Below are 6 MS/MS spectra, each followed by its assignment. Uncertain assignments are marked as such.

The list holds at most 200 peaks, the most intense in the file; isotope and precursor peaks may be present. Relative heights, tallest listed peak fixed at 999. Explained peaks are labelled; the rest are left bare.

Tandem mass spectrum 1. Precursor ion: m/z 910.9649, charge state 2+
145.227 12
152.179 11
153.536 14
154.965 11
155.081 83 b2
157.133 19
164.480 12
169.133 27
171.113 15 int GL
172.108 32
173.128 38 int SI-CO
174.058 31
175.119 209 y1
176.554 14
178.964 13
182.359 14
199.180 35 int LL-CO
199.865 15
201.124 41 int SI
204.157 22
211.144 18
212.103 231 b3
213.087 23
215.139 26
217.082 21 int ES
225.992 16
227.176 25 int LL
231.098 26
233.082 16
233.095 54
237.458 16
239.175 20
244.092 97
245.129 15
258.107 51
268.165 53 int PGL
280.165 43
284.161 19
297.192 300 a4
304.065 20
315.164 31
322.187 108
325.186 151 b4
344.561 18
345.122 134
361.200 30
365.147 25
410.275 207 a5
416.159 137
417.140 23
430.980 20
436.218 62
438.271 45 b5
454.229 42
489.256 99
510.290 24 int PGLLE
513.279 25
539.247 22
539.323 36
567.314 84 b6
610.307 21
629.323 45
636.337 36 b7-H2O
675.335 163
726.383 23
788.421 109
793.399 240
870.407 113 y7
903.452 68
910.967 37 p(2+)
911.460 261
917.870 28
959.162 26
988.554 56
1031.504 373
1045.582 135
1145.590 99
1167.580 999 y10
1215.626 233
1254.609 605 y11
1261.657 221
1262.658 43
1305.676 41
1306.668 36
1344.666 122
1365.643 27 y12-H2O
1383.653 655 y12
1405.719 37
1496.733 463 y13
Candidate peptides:
#1 GPGLLESPSIFNFTADR: 0.99

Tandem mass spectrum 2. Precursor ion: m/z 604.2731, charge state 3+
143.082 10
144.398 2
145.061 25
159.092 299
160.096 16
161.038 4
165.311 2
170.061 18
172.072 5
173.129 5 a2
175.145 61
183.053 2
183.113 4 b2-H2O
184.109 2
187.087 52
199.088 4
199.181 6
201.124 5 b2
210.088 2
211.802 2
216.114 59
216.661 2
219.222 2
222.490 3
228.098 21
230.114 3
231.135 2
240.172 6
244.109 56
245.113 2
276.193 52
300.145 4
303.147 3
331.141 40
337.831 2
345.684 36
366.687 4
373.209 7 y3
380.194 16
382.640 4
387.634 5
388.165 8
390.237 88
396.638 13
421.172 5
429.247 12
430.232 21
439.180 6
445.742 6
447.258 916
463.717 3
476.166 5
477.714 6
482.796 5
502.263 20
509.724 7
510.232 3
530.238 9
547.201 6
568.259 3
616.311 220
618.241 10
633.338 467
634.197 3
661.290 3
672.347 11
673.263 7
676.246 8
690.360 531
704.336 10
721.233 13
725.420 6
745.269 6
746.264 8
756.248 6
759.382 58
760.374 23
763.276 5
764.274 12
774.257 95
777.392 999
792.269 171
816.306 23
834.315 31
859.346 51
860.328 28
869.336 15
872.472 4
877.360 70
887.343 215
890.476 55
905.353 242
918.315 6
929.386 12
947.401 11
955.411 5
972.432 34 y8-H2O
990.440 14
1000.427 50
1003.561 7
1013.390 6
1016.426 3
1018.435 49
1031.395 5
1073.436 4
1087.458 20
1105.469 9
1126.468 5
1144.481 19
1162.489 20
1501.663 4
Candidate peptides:
#1 VTETSSSEPMPEYEPK: 0.60

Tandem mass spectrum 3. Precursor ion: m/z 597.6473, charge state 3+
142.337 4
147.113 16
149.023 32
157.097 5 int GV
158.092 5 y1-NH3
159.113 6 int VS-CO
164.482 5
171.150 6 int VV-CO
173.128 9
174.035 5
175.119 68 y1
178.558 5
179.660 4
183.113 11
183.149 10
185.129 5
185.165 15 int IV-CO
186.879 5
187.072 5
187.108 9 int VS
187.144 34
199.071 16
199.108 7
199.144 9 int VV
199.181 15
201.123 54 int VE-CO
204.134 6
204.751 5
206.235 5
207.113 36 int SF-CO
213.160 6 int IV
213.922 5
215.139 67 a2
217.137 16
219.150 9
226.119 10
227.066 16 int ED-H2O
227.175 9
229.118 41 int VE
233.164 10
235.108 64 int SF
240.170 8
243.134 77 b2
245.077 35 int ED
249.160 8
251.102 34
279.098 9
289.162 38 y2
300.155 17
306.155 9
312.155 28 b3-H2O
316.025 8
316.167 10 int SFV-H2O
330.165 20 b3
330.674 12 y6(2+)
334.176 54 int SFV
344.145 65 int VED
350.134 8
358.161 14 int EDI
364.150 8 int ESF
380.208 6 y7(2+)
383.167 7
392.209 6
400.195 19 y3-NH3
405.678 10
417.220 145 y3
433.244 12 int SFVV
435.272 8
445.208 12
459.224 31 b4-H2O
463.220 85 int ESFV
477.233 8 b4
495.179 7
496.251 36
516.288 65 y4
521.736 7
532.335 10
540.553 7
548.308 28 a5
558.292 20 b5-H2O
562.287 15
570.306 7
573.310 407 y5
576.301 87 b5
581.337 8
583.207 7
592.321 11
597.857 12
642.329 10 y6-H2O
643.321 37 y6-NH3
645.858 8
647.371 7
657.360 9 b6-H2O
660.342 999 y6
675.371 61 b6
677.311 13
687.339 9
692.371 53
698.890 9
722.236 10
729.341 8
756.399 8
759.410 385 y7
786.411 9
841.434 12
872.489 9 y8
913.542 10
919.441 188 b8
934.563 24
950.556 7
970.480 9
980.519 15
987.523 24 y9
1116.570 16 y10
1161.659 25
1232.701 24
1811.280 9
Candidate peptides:
#1 IESFVVEDIVSGVQNR: 0.99

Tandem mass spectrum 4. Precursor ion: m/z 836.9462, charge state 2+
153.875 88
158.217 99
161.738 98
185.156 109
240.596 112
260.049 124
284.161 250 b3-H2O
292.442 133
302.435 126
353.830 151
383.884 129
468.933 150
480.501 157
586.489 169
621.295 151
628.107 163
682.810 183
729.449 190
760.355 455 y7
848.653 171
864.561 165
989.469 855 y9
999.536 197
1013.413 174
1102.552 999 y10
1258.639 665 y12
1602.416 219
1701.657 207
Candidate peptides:
#1 STLLGVLTQGELDNGR: 0.90

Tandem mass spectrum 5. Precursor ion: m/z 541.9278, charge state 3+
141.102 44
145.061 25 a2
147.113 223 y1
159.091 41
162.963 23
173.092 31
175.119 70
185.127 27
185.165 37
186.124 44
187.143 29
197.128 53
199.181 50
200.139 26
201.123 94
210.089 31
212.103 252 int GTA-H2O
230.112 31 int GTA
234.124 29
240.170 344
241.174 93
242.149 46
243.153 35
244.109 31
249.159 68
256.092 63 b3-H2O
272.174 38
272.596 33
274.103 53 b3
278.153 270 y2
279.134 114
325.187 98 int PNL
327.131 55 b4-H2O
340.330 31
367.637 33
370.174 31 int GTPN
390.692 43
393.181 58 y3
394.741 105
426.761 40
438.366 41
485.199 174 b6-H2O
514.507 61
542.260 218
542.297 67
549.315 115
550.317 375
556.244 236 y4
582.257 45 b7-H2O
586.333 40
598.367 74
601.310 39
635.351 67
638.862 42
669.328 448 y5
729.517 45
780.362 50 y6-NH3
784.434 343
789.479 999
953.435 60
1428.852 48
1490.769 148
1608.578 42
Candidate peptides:
#1 DGTAGTPNLQLYDMK: 0.90

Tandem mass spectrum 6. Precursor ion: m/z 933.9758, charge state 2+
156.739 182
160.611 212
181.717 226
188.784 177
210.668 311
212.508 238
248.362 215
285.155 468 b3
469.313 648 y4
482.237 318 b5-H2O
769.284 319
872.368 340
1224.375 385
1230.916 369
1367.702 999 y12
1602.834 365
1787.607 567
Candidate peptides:
#1 NGLSQPSEEEVDIPKPK: 0.60

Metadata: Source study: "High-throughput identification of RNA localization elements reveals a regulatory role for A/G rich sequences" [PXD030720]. Sample from Mus musculus. Peptides were produced with trypsin as the protease. These spectra were measured on Q Exactive HF. The peak lists were processed by MaxQuant, which moves fragments of known charge to their 1+ m/z.